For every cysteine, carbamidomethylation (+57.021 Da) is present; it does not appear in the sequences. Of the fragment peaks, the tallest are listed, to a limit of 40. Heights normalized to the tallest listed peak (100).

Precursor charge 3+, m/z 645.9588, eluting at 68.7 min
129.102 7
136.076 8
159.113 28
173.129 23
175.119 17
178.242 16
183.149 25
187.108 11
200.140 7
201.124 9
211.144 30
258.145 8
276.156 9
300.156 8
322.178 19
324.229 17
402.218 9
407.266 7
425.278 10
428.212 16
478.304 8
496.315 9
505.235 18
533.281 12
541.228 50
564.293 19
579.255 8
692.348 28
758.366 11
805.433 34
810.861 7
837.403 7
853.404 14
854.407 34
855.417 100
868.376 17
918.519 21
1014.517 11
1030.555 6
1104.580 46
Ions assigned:
  173.129 a2
  175.119 y1
  201.124 b2
  428.212 y7(2+)
  579.255 y15(3+)
  758.366 y6
  810.861 y14(2+)
  837.403 y7-H2O
  855.417 y7
  868.376 y15(2+)
Match: SLDNAINLSDPPEEVER with a calcium ion in place of two protons (+37.947 Da); the site is not settled
ID confidence: 40%
Precursor neutral mass: 1934.855 Da

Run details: The analysed material came from Moorella thermoacetica ATCC 39073. Sample details: strain: ATCC 39073. Protease: trypsin. The instrument was Orbitrap Fusion Lumos, and the fragmentation method was HCD.